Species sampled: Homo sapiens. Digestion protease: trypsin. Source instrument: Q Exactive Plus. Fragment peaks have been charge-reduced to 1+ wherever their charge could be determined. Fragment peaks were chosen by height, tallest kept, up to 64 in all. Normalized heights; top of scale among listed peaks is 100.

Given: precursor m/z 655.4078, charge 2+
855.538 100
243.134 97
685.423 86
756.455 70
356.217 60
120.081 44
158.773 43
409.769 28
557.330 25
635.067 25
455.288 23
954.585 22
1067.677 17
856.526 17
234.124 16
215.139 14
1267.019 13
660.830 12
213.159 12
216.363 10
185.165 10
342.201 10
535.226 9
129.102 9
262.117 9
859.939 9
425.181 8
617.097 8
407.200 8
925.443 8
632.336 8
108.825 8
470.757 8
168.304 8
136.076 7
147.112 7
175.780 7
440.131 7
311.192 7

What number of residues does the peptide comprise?
13 residues in total.

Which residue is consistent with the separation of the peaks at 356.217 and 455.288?
The gap equals 99.071 and corresponds to valine (V), which has a residue mass of 99.068.

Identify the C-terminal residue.
K, lysine.

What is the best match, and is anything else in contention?
- IELVVAPAGVTLK, 99%

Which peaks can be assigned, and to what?
855.538: y9+; 243.134: b2+; 685.423: y7+; 756.455: y8+; 356.217: b3+; 455.288: b4+; 954.585: y10+; 1067.677: y11+; 215.139: a2+; 213.159: internal-LV; 185.165: internal-LV-CO; 342.201: internal-ELV; 129.102: y1-H2O+; 147.112: y1+

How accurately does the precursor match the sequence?
The calculated value is m/z 655.4081, and the resulting error is -0.5 ppm.

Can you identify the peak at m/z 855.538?
At m/z 855.538 the ion is y9+, which denotes the last 9 residues (VAPAGVTLK), charge 1+.

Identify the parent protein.
Inosine-5'-monophosphate dehydrogenase 1 (IMPDH1, P20839), residues 183 to 195.

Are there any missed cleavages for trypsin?
No missed cleavages.